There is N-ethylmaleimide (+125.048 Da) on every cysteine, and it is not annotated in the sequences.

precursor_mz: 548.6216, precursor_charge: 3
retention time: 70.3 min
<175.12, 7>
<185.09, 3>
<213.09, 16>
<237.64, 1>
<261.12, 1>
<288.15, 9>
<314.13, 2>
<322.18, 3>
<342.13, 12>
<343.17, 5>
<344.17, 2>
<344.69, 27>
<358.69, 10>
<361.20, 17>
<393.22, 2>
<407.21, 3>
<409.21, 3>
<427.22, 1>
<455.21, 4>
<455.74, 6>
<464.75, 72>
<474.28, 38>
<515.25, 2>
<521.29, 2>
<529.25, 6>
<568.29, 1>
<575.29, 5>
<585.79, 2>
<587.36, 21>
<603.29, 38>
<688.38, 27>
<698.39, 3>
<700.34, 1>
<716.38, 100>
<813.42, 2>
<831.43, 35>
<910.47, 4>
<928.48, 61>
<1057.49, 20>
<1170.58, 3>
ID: GERPYLPDEILWR
Estimated probability: 99%
Modifications: none | Formula: C76H114N20O21 | Calculated monoisotopic mass: 1642.8467 Da | Precursor mass error: -2.3 ppm | Intensity explained: 91% | Observed mass: 1642.843 Da | Residues the ladder does not order: G1-R3, P4-Y5, D8-E9
Identified fragments:
y(1): 175.12
int PD-CO: 185.09
int PD: 213.09
y(3) 2+: 237.64
int PY: 261.12
int PDE: 342.13
b(3): 343.17
y(2)-NH3: 344.17
b(6) 2+: 358.69
y(2): 361.20
b(7) 2+: 407.21
int LPDE: 455.21
y(7)-H2O 2+: 455.74
y(7) 2+: 464.75
y(3): 474.28
y(8) 2+: 521.29
b(9) 2+: 529.25
int PDEIL: 568.29
a(5): 575.29
b(10) 2+: 585.79
y(4): 587.36
b(5): 603.29
a(6): 688.38
y(5)-H2O: 698.39
b(6): 716.38
b(7): 813.42
y(6): 831.43
y(7)-H2O: 910.47
y(7): 928.48
b(9): 1057.49
b(10): 1170.58

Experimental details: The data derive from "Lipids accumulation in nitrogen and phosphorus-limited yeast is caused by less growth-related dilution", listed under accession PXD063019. Species in the dataset: Yarrowia lipolytica and Rhodotorula toruloides. Recorded for this sample: strain: IFO0880; material: cells; method: label-free data-dependent acquisition, Orbitrap Fusion Lumos. Digest: trypsin. Fragmentation was carried out by HCD.